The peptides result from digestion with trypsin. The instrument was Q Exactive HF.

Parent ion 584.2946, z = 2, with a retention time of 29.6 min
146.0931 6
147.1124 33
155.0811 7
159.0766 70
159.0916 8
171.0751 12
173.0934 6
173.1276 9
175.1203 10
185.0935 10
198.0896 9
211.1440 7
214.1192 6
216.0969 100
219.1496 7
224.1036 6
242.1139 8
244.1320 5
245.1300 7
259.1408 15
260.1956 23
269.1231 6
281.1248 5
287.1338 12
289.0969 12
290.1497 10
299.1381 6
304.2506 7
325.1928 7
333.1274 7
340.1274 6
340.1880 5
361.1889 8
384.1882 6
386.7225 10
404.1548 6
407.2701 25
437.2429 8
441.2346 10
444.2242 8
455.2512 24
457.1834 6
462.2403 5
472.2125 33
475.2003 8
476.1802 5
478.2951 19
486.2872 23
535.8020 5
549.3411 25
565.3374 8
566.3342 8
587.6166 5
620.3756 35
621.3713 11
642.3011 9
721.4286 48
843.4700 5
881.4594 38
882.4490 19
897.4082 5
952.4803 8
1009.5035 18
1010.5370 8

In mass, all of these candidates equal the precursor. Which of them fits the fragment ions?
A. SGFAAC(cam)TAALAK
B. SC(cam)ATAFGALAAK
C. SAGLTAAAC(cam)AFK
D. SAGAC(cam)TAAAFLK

D
Matched b and y ion counts: 1 for A, 1 for B, 5 for C and 14 for D.

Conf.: confident, 99%
What each peak is:
- 147.1124: y1
- 155.0811: internal TA-H2O
- 159.0766: b2
- 173.0934: internal TA
- 198.0896: b3-H2O
- 214.1192: internal AAA
- 216.0969: b3
- 259.1408: a4
- 260.1956: y2
- 269.1231: b4-H2O
- 287.1338: b4
- 289.0969: internal GAC(cam)
- 290.1497: internal AAF
- 361.1889: internal AAAF
- 407.2701: y3
- 441.2346: y8++
- 478.2951: y4
- 549.3411: y5
- 620.3756: y6
- 721.4286: y7
- 881.4594: y8
- 952.4803: y9
- 1009.5035: y10